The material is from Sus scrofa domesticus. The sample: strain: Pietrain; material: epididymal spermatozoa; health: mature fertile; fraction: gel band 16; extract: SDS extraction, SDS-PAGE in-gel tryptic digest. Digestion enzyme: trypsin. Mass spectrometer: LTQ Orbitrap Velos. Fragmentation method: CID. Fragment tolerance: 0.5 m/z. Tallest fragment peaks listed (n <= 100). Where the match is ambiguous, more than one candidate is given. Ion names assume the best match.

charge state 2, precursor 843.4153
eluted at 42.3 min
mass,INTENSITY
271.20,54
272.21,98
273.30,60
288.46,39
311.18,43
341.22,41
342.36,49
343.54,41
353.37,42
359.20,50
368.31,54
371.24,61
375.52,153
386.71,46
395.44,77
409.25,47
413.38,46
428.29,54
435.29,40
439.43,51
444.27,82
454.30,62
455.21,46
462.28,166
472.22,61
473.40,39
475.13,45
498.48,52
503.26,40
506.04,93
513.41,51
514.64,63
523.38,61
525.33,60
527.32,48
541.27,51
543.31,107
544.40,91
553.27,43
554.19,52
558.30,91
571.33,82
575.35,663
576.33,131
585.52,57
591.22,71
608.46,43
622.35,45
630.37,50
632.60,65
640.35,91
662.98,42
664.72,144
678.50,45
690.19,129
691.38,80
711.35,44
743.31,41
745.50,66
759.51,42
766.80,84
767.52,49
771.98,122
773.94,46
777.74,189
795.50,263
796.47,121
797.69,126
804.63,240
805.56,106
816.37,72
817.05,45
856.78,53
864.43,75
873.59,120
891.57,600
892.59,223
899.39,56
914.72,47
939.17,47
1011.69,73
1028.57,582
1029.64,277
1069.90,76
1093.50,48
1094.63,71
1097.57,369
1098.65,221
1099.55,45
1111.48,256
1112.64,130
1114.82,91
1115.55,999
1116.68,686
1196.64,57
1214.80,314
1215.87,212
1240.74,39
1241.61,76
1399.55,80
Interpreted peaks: 375.52: y3, 462.28: y4, 575.35: y5, 690.19: y6, 804.63: y7, 891.57: y8, 1028.57: y9, 1115.55: y10, 1214.80: y11, 664.72: y12++, 771.98: y14++, 272.21: b2, 359.20: b3, 472.22: b4, 571.33: b5, 795.50: b7, 1111.48: b10, 271.20: y2-NH3, 873.59: y8-H2O, 506.04: y9-H2O++, 341.22: b3-H2O, 454.30: b4-H2O, 553.27: b5-H2O, 554.19: b5-NH3, 640.35: b6-H2O, 864.43: b8-H2O, 1093.50: b10-H2O, 1094.63: b10-NH3, 543.31: a5, 630.37: a6, 444.27: a4 or y4-H2O, 558.30: y10++ or y5-NH3, 576.33: y5 M+1, 796.47: b7 M+1, 805.56: y7 M+1, 892.59: y8 M+1, 1029.64: y9 M+1, 1112.64: b10 M+1, 1116.68: y10 M+1, 1215.87: y11 M+1
Top hit: C[Pyro-carbamidomethyl]KSLVSHSNDLSSLR (strong, 90%)
Mods: cyclised carbamidomethylation on C1
Mass error: -2.5 ppm
Backbone bonds with an ion: 12 of 14
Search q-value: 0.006
Neutral mass: 1684.816 Da
Stretches of unproven order: S13-R15